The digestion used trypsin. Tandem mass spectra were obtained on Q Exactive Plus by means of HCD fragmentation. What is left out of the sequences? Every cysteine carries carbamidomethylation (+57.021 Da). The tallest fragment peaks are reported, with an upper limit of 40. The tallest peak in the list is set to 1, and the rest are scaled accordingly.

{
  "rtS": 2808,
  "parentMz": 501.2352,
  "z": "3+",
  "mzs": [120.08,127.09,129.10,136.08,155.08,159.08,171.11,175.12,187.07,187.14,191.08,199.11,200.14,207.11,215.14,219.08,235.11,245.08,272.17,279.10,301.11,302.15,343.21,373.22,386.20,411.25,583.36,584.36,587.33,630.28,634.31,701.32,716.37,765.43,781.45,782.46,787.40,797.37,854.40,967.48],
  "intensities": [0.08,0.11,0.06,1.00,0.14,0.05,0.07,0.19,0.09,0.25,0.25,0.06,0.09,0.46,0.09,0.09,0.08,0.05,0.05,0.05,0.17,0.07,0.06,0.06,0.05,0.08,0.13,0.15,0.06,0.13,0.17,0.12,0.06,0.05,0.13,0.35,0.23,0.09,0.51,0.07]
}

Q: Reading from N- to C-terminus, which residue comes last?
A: Arginine, i.e. R.

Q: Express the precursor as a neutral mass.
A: Applying (m/z − 1.00728) × 3 yields 1500.684 Da.

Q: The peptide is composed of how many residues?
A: Residues: 13.

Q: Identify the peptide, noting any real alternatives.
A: AYGENIGYSEKDR
Match confidence: very strong, 99%

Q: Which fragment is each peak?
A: 136.08 is imm. Y, 159.08 is internal-GE-CO, 171.11 is internal-IG, 175.12 is y1, 187.07 is internal-GE, 207.11 is a2, 235.11 is b2, 301.11 is internal-GEN, 630.28 is b6-H2O, 634.31 is y5, 797.37 is y6, 854.40 is y7, 967.48 is y8